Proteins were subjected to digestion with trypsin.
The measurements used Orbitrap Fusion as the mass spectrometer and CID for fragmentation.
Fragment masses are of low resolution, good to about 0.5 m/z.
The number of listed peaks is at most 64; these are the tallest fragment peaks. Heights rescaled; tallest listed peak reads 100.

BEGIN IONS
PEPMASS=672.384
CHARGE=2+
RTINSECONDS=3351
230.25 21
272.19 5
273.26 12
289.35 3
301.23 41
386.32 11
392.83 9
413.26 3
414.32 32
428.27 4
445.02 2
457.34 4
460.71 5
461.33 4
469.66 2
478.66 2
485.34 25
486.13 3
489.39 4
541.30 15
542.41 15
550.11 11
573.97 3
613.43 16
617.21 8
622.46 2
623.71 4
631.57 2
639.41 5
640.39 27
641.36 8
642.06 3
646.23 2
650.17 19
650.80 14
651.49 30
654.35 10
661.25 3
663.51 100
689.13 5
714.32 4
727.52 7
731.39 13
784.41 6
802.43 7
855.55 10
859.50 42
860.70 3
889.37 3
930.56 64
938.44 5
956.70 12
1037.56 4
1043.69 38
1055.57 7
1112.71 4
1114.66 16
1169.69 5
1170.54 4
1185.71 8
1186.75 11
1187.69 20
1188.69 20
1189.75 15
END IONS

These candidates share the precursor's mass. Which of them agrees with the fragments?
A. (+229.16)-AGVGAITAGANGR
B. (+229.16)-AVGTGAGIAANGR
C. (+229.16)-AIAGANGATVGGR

C, namely (+229.16)-AIAGANGATVGGR. b and y ions matched: 7 for A, 5 for B and 20 for C.

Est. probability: 99%
Fragment annotation: 289.35 -> y3 +GGR | 489.39 -> y5 +TV | 731.39 -> y8 +NGA | 802.43 -> y9 +A | 859.50 -> y10 +G | 930.56 -> y11 +A | 1043.69 -> y12 +I | 301.23 -> b1 +(+229.16)-A | 414.32 -> b2 +I | 485.34 -> b3 +A | 542.41 -> b4 +G | 613.43 -> b5 +A | 727.52 -> b6 +N | 855.55 -> b8 +GA | 956.70 -> b9 +T | 1055.57 -> b10 +V | 1112.71 -> b11 +G | 1169.69 -> b12 +G | 272.19 -> y3-NH3 | 714.32 -> y8-NH3 | 392.83 -> y9-H2O++ | 1037.56 -> b10-H2O | 273.26 -> a1 | 386.32 -> a2 | 457.34 -> a3 | 663.51 -> p-H2O++ | 860.70 -> y10 iso1 | 1170.54 -> b12 iso1